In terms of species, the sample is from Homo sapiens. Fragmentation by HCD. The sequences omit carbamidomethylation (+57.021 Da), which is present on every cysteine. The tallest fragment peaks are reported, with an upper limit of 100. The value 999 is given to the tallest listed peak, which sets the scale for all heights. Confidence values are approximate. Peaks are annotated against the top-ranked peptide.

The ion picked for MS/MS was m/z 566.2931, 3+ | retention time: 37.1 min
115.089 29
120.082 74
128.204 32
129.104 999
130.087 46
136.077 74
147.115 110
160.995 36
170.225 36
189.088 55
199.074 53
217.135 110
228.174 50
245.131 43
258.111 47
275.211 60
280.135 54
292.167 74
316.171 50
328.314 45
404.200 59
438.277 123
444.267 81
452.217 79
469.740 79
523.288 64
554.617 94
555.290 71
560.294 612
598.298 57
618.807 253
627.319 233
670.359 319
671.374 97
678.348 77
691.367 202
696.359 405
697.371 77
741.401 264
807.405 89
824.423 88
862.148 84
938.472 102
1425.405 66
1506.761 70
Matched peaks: 129.104 y1-18, 560.294 parent-18(3+), 696.359 y5, 670.359 b6-18, 741.401 b7-18, 618.807 y10-17(2+), 627.319 y10(2+), 691.367 y11(2+), 438.277 y3, 217.135 PF-28 internal, 147.115 y1, 938.472 y7, 807.405 y6-17, 824.423 y6, 444.267 KPFA internal, 469.740 y7(2+), 678.348 y5-18, 136.077 immonium Y, 120.082 immonium F, 292.167 YK internal, 523.288 b5-18, 275.211 y2, 404.200 y6-17(2+), 189.088 a2, 199.074 b2-18, 316.171 PFA internal, 228.174 VK internal, 258.111 QE internal, 130.087 y1-17, 245.131 PF internal
Call: ESVKPFANQEEYKK [0.99]
Modifications: none
Bonds covered: 8 of 13
Source protein: Peroxisomal carnitine O-octanoyltransferase (CROT, Q9UKG9)
Protein's organism: Homo sapiens
Measured neutral mass: 1695.857 Da